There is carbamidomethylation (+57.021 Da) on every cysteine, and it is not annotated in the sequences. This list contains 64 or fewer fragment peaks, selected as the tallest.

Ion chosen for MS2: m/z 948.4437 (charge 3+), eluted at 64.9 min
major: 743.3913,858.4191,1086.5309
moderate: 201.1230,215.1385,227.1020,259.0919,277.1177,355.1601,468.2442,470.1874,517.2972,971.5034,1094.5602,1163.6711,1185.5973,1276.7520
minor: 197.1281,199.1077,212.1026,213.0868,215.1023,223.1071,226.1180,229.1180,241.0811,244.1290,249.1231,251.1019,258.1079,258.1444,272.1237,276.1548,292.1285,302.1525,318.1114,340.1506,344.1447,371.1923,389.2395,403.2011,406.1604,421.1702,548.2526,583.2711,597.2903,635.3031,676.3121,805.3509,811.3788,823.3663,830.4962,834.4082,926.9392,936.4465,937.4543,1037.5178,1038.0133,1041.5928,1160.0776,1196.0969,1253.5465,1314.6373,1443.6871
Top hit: GMLTYQEIMDAFEEVDIDPEQIEK
Estimated confidence: good, 90%
Intensity explained: 79%; Bond coverage: 15 of 23; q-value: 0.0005; Source protein: RNA polymerase sigma factor SigA (sigA, A3DDV0)
Ion assignments: 743.39 is y6; 1086.53 is y9; 858.42 is y7; 355.16 is internal PEQ; 971.50 is y8; 277.12 is internal FE; 1185.60 is y10; 201.12 is internal EV-CO; 259.09 is internal EE; 215.14 is internal LT; 517.30 is y4; 468.24 is internal PEQI; 470.19 is internal DPEQ; 227.10 is internal PE; 213.09 is internal DP; 241.08 is internal EE-H2O; 1253.55 is b11; 371.19 is internal QEI; 597.29 is internal PEQIE; 249.12 is internal FE-CO; 1314.64 is y11; 344.14 is internal EVD; 389.24 is y3; 406.16 is internal FEE; 229.12 is internal EV; 197.13 is internal LT-H2O; 548.25 is b5-H2O; 403.20 is b4; 823.37 is b7; 276.15 is y2; 936.45 is b8; 302.15 is b3; 258.14 is y2-H2O; 805.35 is b7-H2O; 258.11 is internal QE; 215.10 is internal VD; 292.13 is internal YQ; 318.11 is internal MDA; 199.11 is internal PE-CO; 676.31 is b6-H2O; 1443.69 is y12; 421.17 is internal YQE

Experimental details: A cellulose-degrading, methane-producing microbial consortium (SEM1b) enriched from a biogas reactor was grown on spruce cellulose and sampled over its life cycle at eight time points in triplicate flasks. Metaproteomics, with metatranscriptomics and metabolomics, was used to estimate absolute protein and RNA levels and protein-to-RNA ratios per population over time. Conditions of this sample: organism: SEM1b microbial consortium (Ruminiclostridium thermocellum, Coprothermobacter proteolyticus, Methanothermobacter thermautotrophicus and others); material: cells from culture; medium: spruce cellulose medium; time: 18 h. Enzyme: trypsin. Fragment spectra were generated by HCD and measured on Q Exactive.